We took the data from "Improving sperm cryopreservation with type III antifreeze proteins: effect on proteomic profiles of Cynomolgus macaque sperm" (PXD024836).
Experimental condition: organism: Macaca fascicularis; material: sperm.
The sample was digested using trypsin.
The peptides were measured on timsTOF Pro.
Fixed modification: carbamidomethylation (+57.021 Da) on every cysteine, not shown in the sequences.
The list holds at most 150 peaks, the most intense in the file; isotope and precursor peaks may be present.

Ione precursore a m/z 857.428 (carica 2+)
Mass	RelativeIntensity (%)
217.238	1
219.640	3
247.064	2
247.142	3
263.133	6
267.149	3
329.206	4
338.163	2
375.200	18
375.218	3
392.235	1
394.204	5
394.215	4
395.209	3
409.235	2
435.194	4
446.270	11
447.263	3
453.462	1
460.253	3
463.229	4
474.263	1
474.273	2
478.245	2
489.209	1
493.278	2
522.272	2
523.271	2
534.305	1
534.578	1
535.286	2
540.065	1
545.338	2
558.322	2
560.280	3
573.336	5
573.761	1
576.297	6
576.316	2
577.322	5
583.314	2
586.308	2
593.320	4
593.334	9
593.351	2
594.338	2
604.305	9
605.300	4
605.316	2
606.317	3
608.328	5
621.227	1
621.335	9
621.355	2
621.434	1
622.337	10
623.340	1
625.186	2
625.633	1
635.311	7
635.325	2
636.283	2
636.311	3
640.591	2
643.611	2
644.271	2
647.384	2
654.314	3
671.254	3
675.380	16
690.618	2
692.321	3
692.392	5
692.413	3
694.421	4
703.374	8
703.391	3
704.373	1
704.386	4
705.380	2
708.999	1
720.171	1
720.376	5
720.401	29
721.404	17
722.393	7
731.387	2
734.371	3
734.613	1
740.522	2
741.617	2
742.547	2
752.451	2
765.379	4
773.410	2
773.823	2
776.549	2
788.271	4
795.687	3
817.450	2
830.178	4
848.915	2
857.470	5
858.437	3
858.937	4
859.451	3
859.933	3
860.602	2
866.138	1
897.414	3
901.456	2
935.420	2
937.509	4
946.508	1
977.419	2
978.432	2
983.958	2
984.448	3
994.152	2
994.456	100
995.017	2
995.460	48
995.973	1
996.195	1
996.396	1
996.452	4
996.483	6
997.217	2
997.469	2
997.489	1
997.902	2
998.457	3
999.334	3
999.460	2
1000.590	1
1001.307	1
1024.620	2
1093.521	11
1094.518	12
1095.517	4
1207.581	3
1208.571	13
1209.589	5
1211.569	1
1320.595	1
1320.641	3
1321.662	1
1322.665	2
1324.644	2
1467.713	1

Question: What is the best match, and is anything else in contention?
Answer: VFFLNVPFDSIMER - very high

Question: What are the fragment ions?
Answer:
ion	m/z
b2	247.142
int. FLN	375.200
b3	394.215
y3	435.194
b5-NH3	604.305
b5	621.335
y5	635.325
b6-NH3	703.374
b6-NH3 iso1	704.373
b6	720.401
b6 iso1	721.404
y12^2	734.371
b7	817.450
parent-NH3^2	848.915
y7	897.414
b8-H2O	946.508
y8-NH3	977.419
y8	994.456
y8 iso1	995.460
y9	1093.521
y9 iso1	1094.518
y9 iso2	1095.517
y10	1207.581
y11	1320.641
y12	1467.713

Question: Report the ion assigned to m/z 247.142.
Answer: That's b2 at m/z 247.142, in other words the first 2 residues (VF), charge 1+.